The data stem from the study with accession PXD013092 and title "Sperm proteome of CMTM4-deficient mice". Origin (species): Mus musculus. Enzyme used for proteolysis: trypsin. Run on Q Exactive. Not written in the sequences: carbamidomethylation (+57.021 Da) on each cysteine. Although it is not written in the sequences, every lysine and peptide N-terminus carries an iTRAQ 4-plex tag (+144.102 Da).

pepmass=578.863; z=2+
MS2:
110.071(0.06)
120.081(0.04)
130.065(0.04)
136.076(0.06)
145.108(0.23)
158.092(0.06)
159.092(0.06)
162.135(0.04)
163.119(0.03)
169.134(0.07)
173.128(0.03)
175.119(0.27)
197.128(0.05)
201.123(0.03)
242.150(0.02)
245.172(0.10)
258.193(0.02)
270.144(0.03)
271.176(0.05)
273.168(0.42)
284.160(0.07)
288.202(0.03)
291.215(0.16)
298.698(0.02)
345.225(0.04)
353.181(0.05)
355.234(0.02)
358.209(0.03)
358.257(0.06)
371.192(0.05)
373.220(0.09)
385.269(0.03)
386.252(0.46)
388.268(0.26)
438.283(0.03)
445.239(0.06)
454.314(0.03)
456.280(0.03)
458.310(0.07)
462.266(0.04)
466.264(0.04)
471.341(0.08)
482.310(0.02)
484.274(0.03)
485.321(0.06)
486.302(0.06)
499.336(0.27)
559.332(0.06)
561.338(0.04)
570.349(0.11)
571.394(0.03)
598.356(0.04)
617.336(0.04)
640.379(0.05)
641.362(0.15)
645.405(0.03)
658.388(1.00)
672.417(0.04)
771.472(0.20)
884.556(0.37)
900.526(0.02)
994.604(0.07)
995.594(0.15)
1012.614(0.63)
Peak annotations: 658.388 [y6], 386.252 [b2], 273.168 [b1], 884.556 [y8], 175.119 [y1], 499.336 [b3], 145.108 [tag ion], 771.472 [y7], 641.362 [y6-NH3], 570.349 [precursor-NH3(2+)], 245.172 [a1], 471.341 [a3], 169.134 [int(PV-CO)], 284.160 [int(PVS)], 358.257 [a2], 445.239 [y4-NH3], 158.092 [y1-NH3], 271.176 [y2-NH3], 197.128 [int(PV)], 371.192 [int(PVSS)], 640.379 [y6-H2O], 462.266 [y4], 561.338 [y5], 173.128 [int(SL-CO)], 288.202 [y2], 358.209 [y3-NH3], 484.274 [int(PVSSL)], 201.123 [int(SL)], 482.310 [b3-NH3]
What it could be:
1. QLIPVSSLR (prob. 99%)
PTMs: only the fixed ones
Elemental formula: C49[13C]3H93N14[15N]O14
Theoretical neutral mass: 1155.7097 Da
Matched intensity: 64%
Backbone bonds with an ion: 7 of 8
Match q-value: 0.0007
Source protein: Nuclear pore membrane glycoprotein 210-like (Nup210l, Q9D2F7)
Precursor neutral mass: 1155.711 Da